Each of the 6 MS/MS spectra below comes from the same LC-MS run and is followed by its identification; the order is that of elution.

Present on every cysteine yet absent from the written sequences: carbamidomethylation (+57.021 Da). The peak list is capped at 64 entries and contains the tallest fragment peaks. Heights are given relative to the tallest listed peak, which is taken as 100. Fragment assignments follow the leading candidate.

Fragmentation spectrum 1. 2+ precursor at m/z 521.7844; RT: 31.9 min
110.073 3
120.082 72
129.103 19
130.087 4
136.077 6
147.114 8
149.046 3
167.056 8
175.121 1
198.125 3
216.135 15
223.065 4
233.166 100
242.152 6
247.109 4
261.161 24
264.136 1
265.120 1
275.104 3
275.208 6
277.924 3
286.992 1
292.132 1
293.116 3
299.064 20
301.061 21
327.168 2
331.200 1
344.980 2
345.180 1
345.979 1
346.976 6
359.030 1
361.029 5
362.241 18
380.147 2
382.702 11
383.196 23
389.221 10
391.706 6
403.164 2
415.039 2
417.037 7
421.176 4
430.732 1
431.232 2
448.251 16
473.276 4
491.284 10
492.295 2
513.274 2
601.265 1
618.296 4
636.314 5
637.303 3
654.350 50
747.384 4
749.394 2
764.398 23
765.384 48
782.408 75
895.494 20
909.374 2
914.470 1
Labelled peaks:
y1: 147.114
y2: 275.208
y3: 362.241
y4: 491.284
y5: 654.350
y6: 782.408
y6^2+: 391.706
y7: 895.494
y7^2+: 448.251
b2: 261.161
b3: 389.221
y1-H2O: 129.103
y1-NH3: 130.087
y4-H2O: 473.276
y6-H2O: 764.398
y6-NH3: 765.384
y6-H2O^2+: 382.702
y6-NH3^2+: 383.196
a2: 233.166
precursor-NH3^2+: 513.274
int(SK-H2O): 198.125
int(SK): 216.135
int(LQ): 242.152
int(QY-CO): 264.136
int(YE-CO): 265.120
int(YE-H2O): 275.104
int(QY): 292.132
int(YE): 293.116
int(ESK-H2O): 327.168
int(ESK): 345.180
int(YES): 380.147
int(QYE-H2O): 403.164
int(QYE): 421.176
imm F: 120.082
imm Y: 136.077
Ranked matches:
* FLQYESKK (confidence 99%)
Modifications: none; Precursor error: +4.6 ppm; Bonds covered: 7 of 7; Protein match: Cyclin-dependent kinase 17 (CDK17, Q00537); Location: 453-460; Organism: Homo sapiens; Measured neutral mass: 1041.554 Da; Order not shown by the fragments: none

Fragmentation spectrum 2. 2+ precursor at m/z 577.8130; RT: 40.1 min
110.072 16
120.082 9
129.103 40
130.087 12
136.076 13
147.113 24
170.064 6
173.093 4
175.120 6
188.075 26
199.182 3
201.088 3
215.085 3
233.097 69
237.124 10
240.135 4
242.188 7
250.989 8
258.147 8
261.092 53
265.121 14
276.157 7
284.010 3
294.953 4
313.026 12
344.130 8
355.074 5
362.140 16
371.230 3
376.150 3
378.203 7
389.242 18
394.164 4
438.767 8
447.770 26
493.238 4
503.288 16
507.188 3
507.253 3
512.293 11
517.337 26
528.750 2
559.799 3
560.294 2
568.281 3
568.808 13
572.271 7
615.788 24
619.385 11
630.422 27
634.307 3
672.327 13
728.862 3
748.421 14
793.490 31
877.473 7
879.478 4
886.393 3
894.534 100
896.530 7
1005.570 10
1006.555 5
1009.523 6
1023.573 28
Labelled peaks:
y1: 147.113
y2: 276.157
y3: 389.242
y4: 517.337
y5: 630.422
y6: 793.490
y7: 894.534
y7^2+: 447.770
y8: 1023.573
y8^2+: 512.293
b2: 261.092
b3: 362.140
y1-H2O: 129.103
y1-NH3: 130.087
y2-H2O: 258.147
y3-H2O: 371.230
y7-H2O^2+: 438.767
y8-H2O: 1005.570
y8-NH3: 1006.555
y8-H2O^2+: 503.288
b3-H2O: 344.130
b4-H2O: 507.188
a2: 233.097
precursor-H2O^2+: 568.808
int(TY-CO): 237.124
int(IK): 242.188
int(TY): 265.121
int(ETY-H2O): 376.150
int(TYI): 378.203
int(ETY): 394.164
imm Y: 136.076
Ranked matches:
* METYIKLEK (confidence 99%)
Modifications: none; Precursor error: +5.3 ppm; Bonds covered: 8 of 8; Protein match: Cyclin-dependent kinase 17 (CDK17, Q00537); Location: 189-197; Organism: Homo sapiens; Measured neutral mass: 1153.611 Da; Order not shown by the fragments: none

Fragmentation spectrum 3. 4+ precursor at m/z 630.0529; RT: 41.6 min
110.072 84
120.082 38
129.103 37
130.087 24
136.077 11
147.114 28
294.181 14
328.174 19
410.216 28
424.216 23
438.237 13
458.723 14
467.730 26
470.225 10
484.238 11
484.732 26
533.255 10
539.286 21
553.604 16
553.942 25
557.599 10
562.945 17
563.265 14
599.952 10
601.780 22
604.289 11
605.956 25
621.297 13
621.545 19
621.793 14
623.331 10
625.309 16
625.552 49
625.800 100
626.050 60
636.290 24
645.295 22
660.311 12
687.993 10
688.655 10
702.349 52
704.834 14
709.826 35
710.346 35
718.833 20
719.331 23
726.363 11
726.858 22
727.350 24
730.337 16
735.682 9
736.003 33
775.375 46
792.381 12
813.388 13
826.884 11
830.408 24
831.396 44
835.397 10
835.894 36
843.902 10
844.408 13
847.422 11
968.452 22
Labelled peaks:
y1: 147.114
y2: 294.181
y4: 438.237
y5: 539.286
y6: 702.349
y7: 831.396
y8: 968.452
y8^2+: 484.732
y12^2+: 726.858
y13^2+: 792.381
y14^2+: 835.894
y14^3+: 557.599
b3: 328.174
b6: 623.331
b8: 847.422
b8^2+: 424.216
b9^2+: 467.730
b10^2+: 533.255
b11^2+: 601.780
b12^2+: 645.295
b13^2+: 718.833
b14^2+: 775.375
b15^2+: 843.902
b15^3+: 562.945
b16^3+: 605.956
b17^3+: 660.311
y1-H2O: 129.103
y1-NH3: 130.087
y7-H2O: 813.388
y14-H2O^2+: 826.884
b8-NH3: 830.408
b9-H2O^2+: 458.723
b12-H2O^2+: 636.290
b13-H2O^2+: 709.826
b15-NH3^2+: 835.397
precursor-H2O^4+: 625.552
precursor-NH3^4+: 625.800
imm H: 110.072
imm F: 120.082
imm Y: 136.077
precursor-NH3^4+ iso1: 626.050
b13^2+ iso1: 719.331
b15^2+ iso1: 844.408
Ranked matches:
* NGRPPTSHSMHSFLHQ[Deamidated]YTGSFK (confidence 85%)
* NGRPPTSHSMHSFLHQYTGSFK isolated at M+1 (confidence 10%)
Modifications: deamidation on Q16; Precursor error: +6.7 ppm; Bonds covered: 15 of 21; Protein match: Cyclin-dependent kinase 17 (CDK17, Q00537); Location: 45-66; Organism: Homo sapiens; Measured neutral mass: 2516.182 Da; Order not shown by the fragments: N1-R3, P4-T6, S7-H8, G19-S20

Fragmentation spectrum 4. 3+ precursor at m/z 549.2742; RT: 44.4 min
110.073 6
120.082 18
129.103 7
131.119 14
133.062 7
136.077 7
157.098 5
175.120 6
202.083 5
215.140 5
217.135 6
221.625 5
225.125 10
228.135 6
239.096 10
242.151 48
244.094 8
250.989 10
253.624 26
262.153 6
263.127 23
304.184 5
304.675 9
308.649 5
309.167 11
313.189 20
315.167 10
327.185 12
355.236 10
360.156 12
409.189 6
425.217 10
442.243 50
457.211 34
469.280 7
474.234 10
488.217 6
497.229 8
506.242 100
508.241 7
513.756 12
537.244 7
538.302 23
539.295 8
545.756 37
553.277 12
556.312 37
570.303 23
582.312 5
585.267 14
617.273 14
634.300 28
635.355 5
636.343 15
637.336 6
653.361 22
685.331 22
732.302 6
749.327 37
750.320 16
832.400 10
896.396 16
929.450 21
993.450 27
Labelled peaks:
y1: 175.120
y2: 262.153
y3: 409.189
y4: 506.242
y4^2+: 253.624
y5: 634.300
y6: 749.327
y7: 896.396
y8: 993.450
y8^2+: 497.229
y9^2+: 545.756
b2: 242.151
b3: 355.236
b4: 469.280
b5: 556.312
b6: 653.361
y4-CH4SO: 442.243
y4-CH4SO^2+: 221.625
y5-CH4SO: 570.303
y5-NH3: 617.273
y5-H2O^2+: 308.649
y6-CH4SO: 685.331
y6-NH3: 732.302
y7-CH4SO: 832.400
y8-CH4SO: 929.450
y9-CH4SO^2+: 513.756
y9-NH3^2+: 537.244
b2-NH3: 225.125
b5-H2O: 538.302
b6-H2O: 635.355
b6-NH3: 636.343
int(NS): 202.083
int(IN): 228.135
int(DQ): 244.094
int(INS): 315.167
int(PFD): 360.156
int(PPFD): 457.211
int(PFDQ): 488.217
int(PPFDQ): 585.267
imm F: 120.082
Ranked matches:
* LQINSPPFDQPM[Oxidation]SR (confidence 99%)
Modifications: oxidation on M12; Precursor error: +4.7 ppm; Bonds covered: 12 of 13; Protein match: Cyclin-dependent kinase 17 (CDK17, Q00537); Location: 161-174; Organism: Homo sapiens; Measured neutral mass: 1644.801 Da; Order not shown by the fragments: L1-Q2

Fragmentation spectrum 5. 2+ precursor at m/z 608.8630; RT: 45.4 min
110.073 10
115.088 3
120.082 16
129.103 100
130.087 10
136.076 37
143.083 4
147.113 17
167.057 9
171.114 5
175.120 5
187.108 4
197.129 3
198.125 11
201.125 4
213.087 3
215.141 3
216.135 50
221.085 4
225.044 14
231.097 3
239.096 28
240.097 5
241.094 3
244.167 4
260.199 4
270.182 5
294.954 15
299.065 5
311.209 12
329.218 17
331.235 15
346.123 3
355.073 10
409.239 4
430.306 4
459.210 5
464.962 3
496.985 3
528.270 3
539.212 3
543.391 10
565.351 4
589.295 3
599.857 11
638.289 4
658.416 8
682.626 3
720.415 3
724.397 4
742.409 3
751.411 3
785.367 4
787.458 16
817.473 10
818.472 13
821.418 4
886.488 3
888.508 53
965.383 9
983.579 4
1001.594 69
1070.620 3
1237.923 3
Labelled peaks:
y1: 147.113
y2: 260.199
y3: 331.235
y4: 430.306
y5: 543.391
y6: 658.416
y7: 787.458
y8: 888.508
y9: 1001.594
y10^2+: 565.351
b2: 216.135
b3: 329.218
b8: 886.488
b10: 1070.620
y1-H2O: 129.103
y1-NH3: 130.087
y9-H2O: 983.579
b2-H2O: 198.125
b3-H2O: 311.209
precursor-H2O^2+: 599.857
int(VA): 171.114
int(LT-H2O): 197.129
int(TE-H2O): 213.087
int(LT): 215.141
int(TE): 231.097
int(LTEN[Deamidated]): 459.210
Ranked matches:
* SKLTEN[Deamidated]LVALK (confidence 99%)
Modifications: deamidation on N6; Precursor error: +3.3 ppm; Bonds covered: 10 of 10; Measured neutral mass: 1215.711 Da; Order not shown by the fragments: none

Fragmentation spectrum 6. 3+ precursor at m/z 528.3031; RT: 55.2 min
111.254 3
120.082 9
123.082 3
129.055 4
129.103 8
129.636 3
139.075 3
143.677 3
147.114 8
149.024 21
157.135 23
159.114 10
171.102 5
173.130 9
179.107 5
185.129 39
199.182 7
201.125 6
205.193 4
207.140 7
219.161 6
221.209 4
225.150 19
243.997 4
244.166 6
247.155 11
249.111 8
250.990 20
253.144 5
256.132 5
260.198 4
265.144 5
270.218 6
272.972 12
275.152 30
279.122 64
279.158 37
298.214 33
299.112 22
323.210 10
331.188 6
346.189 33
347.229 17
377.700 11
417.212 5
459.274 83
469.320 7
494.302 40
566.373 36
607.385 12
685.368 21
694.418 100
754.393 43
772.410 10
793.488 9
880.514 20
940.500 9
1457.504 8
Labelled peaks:
y1: 147.114
y2: 260.198
y3: 347.229
y4: 494.302
y5: 607.385
y6: 694.418
y7: 793.488
y8: 880.514
y1-H2O: 129.103
b2-H2O: 275.152
b3-H2O: 346.189
b4-H2O: 459.274
b6-H2O: 685.368
b7-H2O: 772.410
int(AL-CO): 157.135
int(SI-CO): 173.130
int(AL): 185.129
int(SI): 201.125
imm F: 120.082
Ranked matches:
* [Acetyl]-IHALPESVSIFSLK (confidence 99%)
Modifications: acetylation on the N-terminus; Precursor error: +6.8 ppm; Bonds covered: 8 of 13; Protein match: Cyclin-dependent kinase 17 (CDK17, Q00537); Location: 480-493; Organism: Homo sapiens; Measured neutral mass: 1581.887 Da; Order not shown by the fragments: I1-E6

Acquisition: The biological source of the sample is Homo sapiens. Protease: trypsin. The data were collected using HCD fragmentation.